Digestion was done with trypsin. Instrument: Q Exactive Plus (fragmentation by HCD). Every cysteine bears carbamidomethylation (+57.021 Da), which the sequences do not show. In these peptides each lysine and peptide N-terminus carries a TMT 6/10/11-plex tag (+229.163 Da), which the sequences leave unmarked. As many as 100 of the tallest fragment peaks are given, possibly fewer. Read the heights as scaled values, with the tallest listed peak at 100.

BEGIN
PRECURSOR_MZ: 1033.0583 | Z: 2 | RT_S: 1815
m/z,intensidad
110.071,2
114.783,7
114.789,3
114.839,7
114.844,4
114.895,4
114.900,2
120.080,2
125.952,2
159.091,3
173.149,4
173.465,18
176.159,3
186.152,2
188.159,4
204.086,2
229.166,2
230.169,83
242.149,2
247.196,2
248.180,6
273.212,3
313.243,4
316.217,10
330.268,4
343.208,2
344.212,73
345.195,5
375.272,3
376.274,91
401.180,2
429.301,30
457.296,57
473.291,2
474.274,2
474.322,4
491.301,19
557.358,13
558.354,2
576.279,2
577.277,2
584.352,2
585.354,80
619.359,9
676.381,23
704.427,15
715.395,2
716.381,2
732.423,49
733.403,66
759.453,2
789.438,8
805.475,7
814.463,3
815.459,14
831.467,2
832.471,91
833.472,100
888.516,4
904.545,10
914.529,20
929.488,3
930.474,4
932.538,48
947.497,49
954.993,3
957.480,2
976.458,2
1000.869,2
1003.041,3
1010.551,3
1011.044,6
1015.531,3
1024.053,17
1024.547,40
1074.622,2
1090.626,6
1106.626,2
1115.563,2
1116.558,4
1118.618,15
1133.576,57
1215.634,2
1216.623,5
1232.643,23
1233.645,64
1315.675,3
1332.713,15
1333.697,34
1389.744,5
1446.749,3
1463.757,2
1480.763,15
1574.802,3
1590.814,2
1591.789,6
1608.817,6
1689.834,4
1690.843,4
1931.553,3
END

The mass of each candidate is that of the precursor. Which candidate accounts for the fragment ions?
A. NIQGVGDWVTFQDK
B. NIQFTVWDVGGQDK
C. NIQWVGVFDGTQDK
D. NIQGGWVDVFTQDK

Best fit: B

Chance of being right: 0.99
Peak labels:
833.472	b5
376.274	y1
832.471	y6
230.169	tag ion
585.354	b3
344.212	b1
733.403	y5
1233.645	b8
1133.576	y8
457.296	b2
732.423	b4
947.497	y7
932.538	b6
1024.547	p-NH3(2+)
1333.697	y10
429.301	a2
676.381	y4
1232.643	y9
914.529	b6-H2O
491.301	y2
1024.053	p-H2O(2+)
1332.713	b9
704.427	a4
1118.618	b7
1480.763	y11
815.459	b5-H2O
557.358	a3
316.217	a1
904.545	a6
619.359	y3
805.475	a5
1608.817	y12
1090.626	a7
1591.789	y12-NH3
1216.623	b8-NH3
1389.744	b10
1690.843	b13+i
1116.558	y8-NH3
1689.834	b13
930.474	y7-NH3
929.488	y7-H2O
814.463	y6-H2O
1574.802	b12
159.091	imm W
1446.749	b11
1315.675	b9-NH3
715.395	b4-NH3
1115.563	y8-H2O
473.291	y2-H2O
1215.634	b8-H2O
120.080	imm F
474.274	y2-NH3
716.381	y5-NH3
1590.814	y12-H2O
401.180	internal VWD
242.149	internal IQ